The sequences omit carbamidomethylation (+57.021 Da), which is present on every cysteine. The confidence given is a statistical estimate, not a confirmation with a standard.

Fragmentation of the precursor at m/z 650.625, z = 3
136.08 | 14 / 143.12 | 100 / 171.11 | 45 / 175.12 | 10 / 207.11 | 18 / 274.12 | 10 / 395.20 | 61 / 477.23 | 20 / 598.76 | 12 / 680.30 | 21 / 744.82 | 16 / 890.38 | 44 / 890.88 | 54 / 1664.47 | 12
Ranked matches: {"GLGSFEYQDTADRDYGR": 0.90}
Mods: none; Molecular formula: C83H120N24O31; Monoisotopic mass: 1948.8551 Da; Cleavages seen: 7 of 16; Neutral mass: 1948.853 Da
Annotated peaks: 175.12 -> y1 +R, 395.20 -> y3 +YG, 477.23 -> y8++, 598.76 -> y10++ +QD, 680.30 -> y11++ +Y, 744.82 -> y12++ +E, 890.38 -> y15++ +GSF, 171.11 -> b2 +GL, 143.12 -> a2, 136.08 -> Imm-Y, 890.88 -> y15++ M+1

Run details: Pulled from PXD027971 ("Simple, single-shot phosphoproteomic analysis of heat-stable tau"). Species listed for the study: Macaca mulatta and Rattus norvegicus. The study develops an antibody-free, single-shot LC-MS/MS method to profile phosphorylation across the whole heat-stable tau protein, first in young versus aged rat frontal cortex and then in rhesus macaque prefrontal cortex. Macaques of different ages, young (<18 years) and aged (>18 years), including an aged animal with known low tau phosphorylation, were analysed. Each sample was run as total lysate and after TiO2 phosphopeptide enrichment, using either DTT or TCEP reduction. Recorded for this sample: material: dorsolateral prefrontal cortex; time: 7 years of age; age group: young; extract: heat-stable fraction, total lysate (unenriched). Proteins were proteolysed with trypsin. Instrument for these spectra: Q Exactive.